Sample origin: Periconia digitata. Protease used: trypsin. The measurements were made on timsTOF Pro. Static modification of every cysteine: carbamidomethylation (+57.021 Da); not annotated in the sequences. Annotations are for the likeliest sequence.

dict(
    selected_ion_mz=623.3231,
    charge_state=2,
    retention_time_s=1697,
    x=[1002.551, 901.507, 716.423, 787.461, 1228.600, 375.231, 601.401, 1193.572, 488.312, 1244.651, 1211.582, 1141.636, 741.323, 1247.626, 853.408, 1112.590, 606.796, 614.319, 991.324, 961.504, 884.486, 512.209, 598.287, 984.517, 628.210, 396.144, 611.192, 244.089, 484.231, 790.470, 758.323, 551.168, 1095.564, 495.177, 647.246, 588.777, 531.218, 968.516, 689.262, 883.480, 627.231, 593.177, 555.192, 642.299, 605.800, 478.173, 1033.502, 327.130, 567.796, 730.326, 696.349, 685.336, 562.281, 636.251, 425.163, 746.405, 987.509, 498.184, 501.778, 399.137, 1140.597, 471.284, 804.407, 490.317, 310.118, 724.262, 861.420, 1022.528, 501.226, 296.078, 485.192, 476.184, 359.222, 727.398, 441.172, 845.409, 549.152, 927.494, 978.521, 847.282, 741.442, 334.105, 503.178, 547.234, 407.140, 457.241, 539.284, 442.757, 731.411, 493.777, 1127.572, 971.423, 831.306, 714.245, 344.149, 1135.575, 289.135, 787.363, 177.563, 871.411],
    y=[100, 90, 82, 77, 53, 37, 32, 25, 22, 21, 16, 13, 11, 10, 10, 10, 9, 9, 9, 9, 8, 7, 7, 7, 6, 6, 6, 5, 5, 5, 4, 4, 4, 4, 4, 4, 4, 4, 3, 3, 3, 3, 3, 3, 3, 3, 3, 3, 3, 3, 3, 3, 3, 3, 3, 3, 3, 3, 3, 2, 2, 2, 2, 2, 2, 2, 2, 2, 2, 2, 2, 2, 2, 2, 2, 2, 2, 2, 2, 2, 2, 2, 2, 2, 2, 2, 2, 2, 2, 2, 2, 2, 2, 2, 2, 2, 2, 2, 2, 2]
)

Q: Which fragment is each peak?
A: 375.231 -> y3, 488.312 -> y4, 601.401 -> y5, 716.423 -> y6, 787.461 -> y7, 901.507 -> y8, 1002.551 -> y9, 501.778 -> y9(2+), 244.089 -> b2, 758.323 -> b7, 871.411 -> b8, 471.284 -> y4-NH3, 883.480 -> y8-H2O, 884.486 -> y8-NH3, 1112.590 -> y10-H2O, 327.130 -> b3-H2O, 441.172 -> b4-H2O, 512.209 -> b5-H2O, 627.231 -> b6-H2O, 628.210 -> b6-NH3, 853.408 -> b8-H2O, 730.326 -> a7, 614.319 -> prec-H2O(2+)

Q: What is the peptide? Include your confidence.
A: DQTNADLISLR
Match probability: 0.99
Lower-ranked matches: none

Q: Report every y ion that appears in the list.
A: y3, y4, y5, y6, y7, y8 and y9.

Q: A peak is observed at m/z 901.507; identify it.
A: m/z 901.507 = y8; the last 8 residues (NADLISLR), charge 1+.